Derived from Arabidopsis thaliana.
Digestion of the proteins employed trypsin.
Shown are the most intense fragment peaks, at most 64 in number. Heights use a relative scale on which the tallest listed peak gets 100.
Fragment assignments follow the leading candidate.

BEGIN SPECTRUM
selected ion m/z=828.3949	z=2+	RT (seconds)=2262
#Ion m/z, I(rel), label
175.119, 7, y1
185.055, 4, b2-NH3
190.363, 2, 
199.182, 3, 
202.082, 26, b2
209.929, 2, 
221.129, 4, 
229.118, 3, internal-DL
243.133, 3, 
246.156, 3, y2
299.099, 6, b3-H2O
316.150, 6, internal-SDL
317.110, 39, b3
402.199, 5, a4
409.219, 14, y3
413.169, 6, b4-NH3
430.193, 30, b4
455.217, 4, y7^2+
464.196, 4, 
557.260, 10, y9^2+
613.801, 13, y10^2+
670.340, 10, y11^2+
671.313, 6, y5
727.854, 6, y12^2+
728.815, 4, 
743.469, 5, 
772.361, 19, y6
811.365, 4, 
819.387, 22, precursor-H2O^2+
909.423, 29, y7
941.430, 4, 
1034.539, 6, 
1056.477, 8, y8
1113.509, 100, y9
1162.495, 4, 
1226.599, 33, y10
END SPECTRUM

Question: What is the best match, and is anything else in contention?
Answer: {"NSDLIGFHTFDYAR": "99%"}

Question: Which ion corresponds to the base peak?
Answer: The signal at m/z 1113.509 is annotated y9: the last 9 residues (GFHTFDYAR), charge 1+.

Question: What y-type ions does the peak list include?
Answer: y1, y2, y3, y5, y6, y7, y8, y9, y10, y11 and y12.

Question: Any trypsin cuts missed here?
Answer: No.

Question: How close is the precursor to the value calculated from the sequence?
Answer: Theoretical m/z 828.3943; mass error +0.8 ppm.